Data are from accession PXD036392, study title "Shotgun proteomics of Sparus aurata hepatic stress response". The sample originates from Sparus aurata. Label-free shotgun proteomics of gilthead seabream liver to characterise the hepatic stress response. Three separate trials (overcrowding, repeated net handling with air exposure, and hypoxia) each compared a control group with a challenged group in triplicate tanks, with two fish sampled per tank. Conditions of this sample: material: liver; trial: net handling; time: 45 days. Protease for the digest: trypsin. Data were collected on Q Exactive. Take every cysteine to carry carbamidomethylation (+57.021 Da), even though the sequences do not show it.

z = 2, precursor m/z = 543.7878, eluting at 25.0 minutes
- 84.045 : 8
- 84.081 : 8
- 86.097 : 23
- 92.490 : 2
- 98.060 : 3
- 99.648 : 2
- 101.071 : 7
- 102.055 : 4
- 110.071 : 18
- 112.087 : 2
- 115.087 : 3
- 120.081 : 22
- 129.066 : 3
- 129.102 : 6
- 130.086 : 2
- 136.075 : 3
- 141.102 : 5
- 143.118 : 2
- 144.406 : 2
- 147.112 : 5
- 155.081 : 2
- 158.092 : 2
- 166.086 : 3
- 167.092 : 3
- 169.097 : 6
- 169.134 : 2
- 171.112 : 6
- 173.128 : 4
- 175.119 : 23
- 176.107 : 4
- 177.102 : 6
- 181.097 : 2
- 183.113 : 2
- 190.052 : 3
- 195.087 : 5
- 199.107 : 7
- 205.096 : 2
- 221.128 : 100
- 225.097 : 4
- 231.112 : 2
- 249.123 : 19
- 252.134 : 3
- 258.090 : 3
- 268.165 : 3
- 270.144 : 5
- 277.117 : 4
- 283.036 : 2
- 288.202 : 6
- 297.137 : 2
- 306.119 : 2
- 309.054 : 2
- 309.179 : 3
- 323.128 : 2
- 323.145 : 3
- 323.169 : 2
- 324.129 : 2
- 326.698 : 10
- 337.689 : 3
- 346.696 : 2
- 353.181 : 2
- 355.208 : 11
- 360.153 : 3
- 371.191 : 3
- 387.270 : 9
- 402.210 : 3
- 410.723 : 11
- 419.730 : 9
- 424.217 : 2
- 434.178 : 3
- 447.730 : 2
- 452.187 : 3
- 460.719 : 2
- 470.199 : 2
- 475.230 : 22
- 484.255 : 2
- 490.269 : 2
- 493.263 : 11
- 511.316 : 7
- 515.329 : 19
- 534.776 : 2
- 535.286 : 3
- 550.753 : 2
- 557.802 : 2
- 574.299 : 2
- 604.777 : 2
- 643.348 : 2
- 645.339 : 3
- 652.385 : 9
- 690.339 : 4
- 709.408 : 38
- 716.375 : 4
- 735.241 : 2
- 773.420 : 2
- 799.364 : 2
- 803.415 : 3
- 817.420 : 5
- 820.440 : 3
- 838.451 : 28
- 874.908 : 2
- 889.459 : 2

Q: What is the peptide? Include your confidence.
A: TFEGHQVLR
Est. probability: 0.99

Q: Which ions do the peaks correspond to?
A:
mz,ion
175.119,y1+
288.202,y2+
387.270,y3+
515.329,y4+
652.385,y5+
326.698,y5++
709.408,y6+
355.208,y6++
838.451,y7+
419.730,y7++
493.263,y8++
249.123,b2+
799.364,b7+
158.092,y1-NH3+
346.696,y6-NH3++
820.440,y7-H2O+
410.723,y7-H2O++
484.255,y8-H2O++
231.112,b2-H2O+
360.153,b3-H2O+
447.730,b8-H2O++
221.128,a2+
534.776,parent-H2O++
167.092,internal GH-CO
195.087,internal GH
277.117,internal FE
306.119,internal EGH-H2O
323.145,internal GHQ
324.129,internal EGH
452.187,internal EGHQ
84.045,imm. E-H2O
86.097,imm. L/I
101.071,imm. Q
102.055,imm. E
110.071,imm. H
112.087,imm. R-NH3
120.081,imm. F

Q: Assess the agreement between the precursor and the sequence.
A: The theoretical m/z is 543.7882, which gives an error of -0.7 ppm.